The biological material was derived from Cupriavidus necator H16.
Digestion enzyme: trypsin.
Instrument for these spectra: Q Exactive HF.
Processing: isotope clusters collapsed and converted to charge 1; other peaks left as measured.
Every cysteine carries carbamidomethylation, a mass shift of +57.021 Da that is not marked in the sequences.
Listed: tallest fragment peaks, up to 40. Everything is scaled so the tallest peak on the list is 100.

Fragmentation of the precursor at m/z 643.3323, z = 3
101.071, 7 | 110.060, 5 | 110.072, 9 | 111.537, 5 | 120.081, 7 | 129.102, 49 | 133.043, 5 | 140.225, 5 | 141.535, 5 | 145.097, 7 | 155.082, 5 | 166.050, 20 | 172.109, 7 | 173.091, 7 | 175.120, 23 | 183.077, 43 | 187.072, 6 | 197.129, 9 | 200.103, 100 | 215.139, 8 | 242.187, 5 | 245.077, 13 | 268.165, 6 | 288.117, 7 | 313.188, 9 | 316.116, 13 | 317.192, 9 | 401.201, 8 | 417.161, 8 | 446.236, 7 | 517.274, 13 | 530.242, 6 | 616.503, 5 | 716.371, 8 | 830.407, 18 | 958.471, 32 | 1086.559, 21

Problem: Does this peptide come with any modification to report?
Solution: No, nothing to report.

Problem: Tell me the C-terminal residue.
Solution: Arginine, symbol R.

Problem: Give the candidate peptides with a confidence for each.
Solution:
- AQLTADEIKQNAQAEAAR | almost certain

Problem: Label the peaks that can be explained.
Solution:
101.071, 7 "Q immonium" | 110.060, 5 "unknown" | 110.072, 9 "unknown" | 111.537, 5 "unknown" | 120.081, 7 "unknown" | 129.102, 49 "unknown" | 133.043, 5 "unknown" | 140.225, 5 "unknown" | 141.535, 5 "unknown" | 145.097, 7 "TA-CO internal" | 155.082, 5 "TA-H2O internal" | 166.050, 20 "unknown" | 172.109, 7 "a2" | 173.091, 7 "TA internal" | 175.120, 23 "y1" | 183.077, 43 "b2-NH3" | 187.072, 6 "AD internal" | 197.129, 9 "LT-H2O internal" | 200.103, 100 "b2" | 215.139, 8 "LT internal" | 242.187, 5 "IK internal" | 245.077, 13 "DE internal" | 268.165, 6 "unknown" | 288.117, 7 "TAD internal" | 313.188, 9 "b3" | 316.116, 13 "ADE internal" | 317.192, 9 "y3" | 401.201, 8 "LTAD internal" | 417.161, 8 "TADE internal" | 446.236, 7 "y4" | 517.274, 13 "y5" | 530.242, 6 "unknown" | 616.503, 5 "unknown" | 716.371, 8 "y7" | 830.407, 18 "y8" | 958.471, 32 "y9" | 1086.559, 21 "y10"

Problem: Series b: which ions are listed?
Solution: b2 and b3.

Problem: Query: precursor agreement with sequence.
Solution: Referenced to the computed m/z of 643.3326, the error is -0.4 ppm.